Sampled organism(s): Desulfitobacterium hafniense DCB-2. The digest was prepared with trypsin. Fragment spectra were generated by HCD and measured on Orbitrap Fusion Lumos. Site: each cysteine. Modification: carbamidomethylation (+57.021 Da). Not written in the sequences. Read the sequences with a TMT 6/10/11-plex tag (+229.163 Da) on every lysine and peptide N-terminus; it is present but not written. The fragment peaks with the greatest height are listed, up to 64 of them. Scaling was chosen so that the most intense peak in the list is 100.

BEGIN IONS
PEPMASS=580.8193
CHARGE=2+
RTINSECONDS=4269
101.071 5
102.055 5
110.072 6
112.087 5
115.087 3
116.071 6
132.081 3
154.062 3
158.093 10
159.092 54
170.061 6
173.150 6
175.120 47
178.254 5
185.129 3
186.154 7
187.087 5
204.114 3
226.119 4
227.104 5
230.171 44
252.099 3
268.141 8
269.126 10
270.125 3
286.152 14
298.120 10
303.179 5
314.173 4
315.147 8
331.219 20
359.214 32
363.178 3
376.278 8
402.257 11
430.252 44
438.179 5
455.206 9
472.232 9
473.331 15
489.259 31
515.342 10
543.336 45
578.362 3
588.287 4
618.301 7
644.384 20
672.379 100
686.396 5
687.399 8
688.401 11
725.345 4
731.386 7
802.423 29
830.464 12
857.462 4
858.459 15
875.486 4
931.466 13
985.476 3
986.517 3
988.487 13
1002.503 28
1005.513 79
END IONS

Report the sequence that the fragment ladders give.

Converting the precursor at m/z 580.8193 (2+) to neutral mass gives 1159.624 Da.

Reading from the C-terminal end, the y series starts at water plus a proton (19.018):
y1 175.120: +156.102 = R
y2 303.179: +128.059 = Q
y3 489.259: +186.080 = W
y4 618.301: +129.042 = E
y5 731.386: +113.085 = L/I
y6 802.423: +71.037 = A
Delta mass, final y ion to intact peptide (MH+): 358.21 = E with the terminal +229.16

b-ion series, N-terminus onward, starting at 1.007 (a proton):
b1 359.214: +358.207 = E with the terminal +229.16
b2 430.252: +71.038 = A
b3 543.336: +113.084 = L/I
b4 672.379: +129.043 = E
b5 858.459: +186.080 = W
b6 986.517: +128.058 = Q
Subtract the last b ion from the whole peptide (MH+, less water): 156.10 = R

Calculated mass 1159.619 Da; matched peptide EALEWQR. The mass differences alone cannot distinguish L from I.

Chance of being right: 99%
Matched peaks:
101.071,imm Q
102.055,imm E
112.087,imm R-NH3
158.093,y1-NH3
159.092,imm W
175.120,y1
185.129,internal AL
230.171,tag ion
286.152,y2-NH3
303.179,y2
314.173,internal ALE
315.147,internal WQ
331.219,a1
359.214,b1
402.257,a2
430.252,b2
472.232,y3-NH3
489.259,y3
515.342,a3
543.336,b3
618.301,y4
644.384,a4
672.379,b4
731.386,y5
802.423,y6
830.464,a5
858.459,b5
986.517,b6